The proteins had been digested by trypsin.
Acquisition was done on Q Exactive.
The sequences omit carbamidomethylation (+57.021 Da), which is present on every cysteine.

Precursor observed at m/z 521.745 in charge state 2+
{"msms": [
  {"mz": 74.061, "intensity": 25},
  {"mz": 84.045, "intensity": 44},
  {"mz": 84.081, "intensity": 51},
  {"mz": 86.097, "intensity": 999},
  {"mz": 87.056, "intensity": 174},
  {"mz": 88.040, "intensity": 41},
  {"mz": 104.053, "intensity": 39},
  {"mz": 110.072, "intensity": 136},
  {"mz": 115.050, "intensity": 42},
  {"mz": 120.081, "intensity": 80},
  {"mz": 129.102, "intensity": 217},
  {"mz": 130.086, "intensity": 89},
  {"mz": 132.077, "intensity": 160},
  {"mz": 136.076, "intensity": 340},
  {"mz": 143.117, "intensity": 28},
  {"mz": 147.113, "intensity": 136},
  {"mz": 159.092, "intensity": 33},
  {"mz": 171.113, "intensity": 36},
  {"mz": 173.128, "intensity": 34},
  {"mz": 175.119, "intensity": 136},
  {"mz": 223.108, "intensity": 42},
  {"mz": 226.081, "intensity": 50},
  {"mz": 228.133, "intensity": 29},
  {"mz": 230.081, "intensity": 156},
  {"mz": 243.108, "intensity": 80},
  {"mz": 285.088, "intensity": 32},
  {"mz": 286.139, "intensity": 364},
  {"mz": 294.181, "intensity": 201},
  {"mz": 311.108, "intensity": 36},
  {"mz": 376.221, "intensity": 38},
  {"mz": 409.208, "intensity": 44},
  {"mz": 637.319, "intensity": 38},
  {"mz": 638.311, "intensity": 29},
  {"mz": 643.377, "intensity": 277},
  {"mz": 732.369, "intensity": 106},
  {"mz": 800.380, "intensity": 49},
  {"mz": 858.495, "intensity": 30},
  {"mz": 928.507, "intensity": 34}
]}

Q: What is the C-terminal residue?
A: It is lysine (K).

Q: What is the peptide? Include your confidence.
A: NQYDLDFK [0.99]

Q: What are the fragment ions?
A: imm. Q-NH3 84.045, imm. K-NH3 84.081, imm. L/I 86.097, a1 87.056, imm. D 88.040, imm. F 120.081, y1-H2O 129.102, y1-NH3 130.086, imm. Y 136.076, y1 147.113, b2-NH3 226.081, b2 243.108, y2 294.181, y3 409.208, y5 637.319, y6 800.380

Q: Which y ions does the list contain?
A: y1, y2, y3, y5 and y6.

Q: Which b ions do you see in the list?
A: b2.

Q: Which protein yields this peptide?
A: phosphopyruvate hydratase (ENO1, B8BZT5, Thalassiosira pseudonana), residues 255 to 262.